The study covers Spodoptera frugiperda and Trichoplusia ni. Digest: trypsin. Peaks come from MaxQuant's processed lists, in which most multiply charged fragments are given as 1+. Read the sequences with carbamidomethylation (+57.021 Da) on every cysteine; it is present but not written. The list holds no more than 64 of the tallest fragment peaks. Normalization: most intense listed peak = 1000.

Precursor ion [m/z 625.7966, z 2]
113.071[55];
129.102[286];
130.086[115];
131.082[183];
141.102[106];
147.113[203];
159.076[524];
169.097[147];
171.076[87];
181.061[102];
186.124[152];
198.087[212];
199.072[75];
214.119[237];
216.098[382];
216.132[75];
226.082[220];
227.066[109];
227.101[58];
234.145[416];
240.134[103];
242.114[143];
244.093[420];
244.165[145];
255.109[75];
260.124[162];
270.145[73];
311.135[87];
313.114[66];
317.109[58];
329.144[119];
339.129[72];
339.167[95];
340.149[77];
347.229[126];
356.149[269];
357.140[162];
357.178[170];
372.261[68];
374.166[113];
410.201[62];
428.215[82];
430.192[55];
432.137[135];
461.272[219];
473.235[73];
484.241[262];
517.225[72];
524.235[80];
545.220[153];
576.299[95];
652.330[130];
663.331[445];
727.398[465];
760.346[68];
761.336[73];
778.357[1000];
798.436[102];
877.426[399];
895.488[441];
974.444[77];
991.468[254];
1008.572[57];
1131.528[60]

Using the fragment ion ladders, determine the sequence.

The precursor at m/z 625.7966 with charge 2+ has a neutral mass of 1249.579 Da.

y series read C-terminus first; origin at water plus a proton (19.018):
y1 147.113: +128.095 = K
y2 234.145: +87.032 = S
y3 347.229: +113.084 = L/I
y4 461.272: +114.043 = N
y5 576.299: +115.027 = D
y6 663.331: +87.032 = S
y7 778.357: +115.026 = D
y8 877.426: +99.069 = V
y9 991.468: +114.042 = N
MH+ minus the last y ion: 259.12 = possibly C(+57.02) + V, or K + M, or M + Q (order not shown)

b ladder, read from the N-terminal end, beginning with a proton (1.007):
b2 159.076: +158.069 = possibly A + S, or G + T (order not shown)
b3 260.124: +101.048 = T
b4 374.166: +114.042 = N
b5 473.235: +99.069 = V

Reading, N- to C-terminus: [158.069 Da]TNVDSDNLSK (unresolved stretches are given as masses). Leu and Ile weigh the same, so both are written L.

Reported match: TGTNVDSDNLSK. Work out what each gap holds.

TG weighs 158.069, for the gap of 158.069.
The peptide's calculated mass is 1249.579 Da.

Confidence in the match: 0.99
Fragment ions:
- y1, 147.113
- y2, 234.145
- y3, 347.229
- y4, 461.272
- y5, 576.299
- y6, 663.331
- y7, 778.357
- y8, 877.426
- y9, 991.468
- b2, 159.076
- b3, 260.124
- b4, 374.166
- b5, 473.235
- y1-H2O, 129.102
- y1-NH3, 130.086
- y2-H2O, 216.132
- y7-H2O, 760.346
- y7-NH3, 761.336
- y9-NH3, 974.444
- y11-H2O, 1131.528
- b3-H2O, 242.114
- b4-NH3, 357.140
- a2, 131.082
- internal NV-CO, 186.124
- internal TN-H2O, 198.087
- internal NV, 214.119
- internal TN, 216.098
- internal SDN, 317.109
- internal NVD, 329.144
- internal TNVD, 430.192
- internal DSDN, 432.137